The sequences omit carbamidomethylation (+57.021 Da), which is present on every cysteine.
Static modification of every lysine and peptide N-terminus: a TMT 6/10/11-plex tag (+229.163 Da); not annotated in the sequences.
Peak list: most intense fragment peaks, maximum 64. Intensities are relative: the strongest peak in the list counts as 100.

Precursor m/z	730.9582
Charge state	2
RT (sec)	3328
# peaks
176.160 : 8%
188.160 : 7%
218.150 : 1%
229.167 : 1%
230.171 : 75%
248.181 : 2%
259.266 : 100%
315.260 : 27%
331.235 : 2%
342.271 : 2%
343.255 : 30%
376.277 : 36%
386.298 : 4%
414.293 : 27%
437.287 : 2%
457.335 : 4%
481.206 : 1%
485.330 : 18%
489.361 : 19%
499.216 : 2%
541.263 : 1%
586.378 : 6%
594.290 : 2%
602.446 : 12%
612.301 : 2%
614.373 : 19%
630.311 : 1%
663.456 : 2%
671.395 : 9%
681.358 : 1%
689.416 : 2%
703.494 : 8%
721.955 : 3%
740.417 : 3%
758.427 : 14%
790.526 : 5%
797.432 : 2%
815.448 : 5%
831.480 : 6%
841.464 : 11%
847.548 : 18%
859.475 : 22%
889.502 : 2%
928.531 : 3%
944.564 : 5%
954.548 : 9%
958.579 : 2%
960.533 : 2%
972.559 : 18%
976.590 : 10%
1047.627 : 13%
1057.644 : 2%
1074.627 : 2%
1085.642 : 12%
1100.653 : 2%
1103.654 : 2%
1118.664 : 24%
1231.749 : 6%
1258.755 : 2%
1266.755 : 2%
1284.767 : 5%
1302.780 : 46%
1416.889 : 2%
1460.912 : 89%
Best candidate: IAAEGSTLIK
Estimated confidence: 0.99
PTMs: only the fixed ones
Monoisotopic mass: 1459.9016 Da
Share of listed intensity explained: 72%
Bond coverage: 9 of 9
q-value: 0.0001
Protein match: Elongation factor Ts (tsf, P80700)
Protein's organism: Bacillus subtilis
Residues the ladder does not order: none
Fragment assignments: cleaved tag (230.171) | a1 (315.260) | b1 (343.255) | y1 (376.277) | a2 (386.298) | b2 (414.293) | a3 (457.335) | b3 (485.330) | y2 (489.361) | a4 (586.378) | y3 (602.446) | b4 (614.373) | b5 (671.395) | y4 (703.494) | prec-H2O^2 (721.955) | b6-H2O (740.417) | b6 (758.427) | y5 (790.526) | a7 (831.480) | b7-H2O (841.464) | y6 (847.548) | b7 (859.475) | a8 (944.564) | b8-H2O (954.548) | y7-H2O (958.579) | b8 (972.559) | y7 (976.590) | y8 (1047.627) | a9 (1057.644) | b9 (1085.642) | y9-H2O (1100.653) | y9 (1118.664) | prec (1460.912)

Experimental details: Species sampled: Bacillus subtilis PY79. Conditions of this sample: strain: PY79; material: mature spores; extract: high pH reversed-phase peptide fraction; fraction: 5. Enzyme: trypsin. The instrument was Orbitrap Fusion.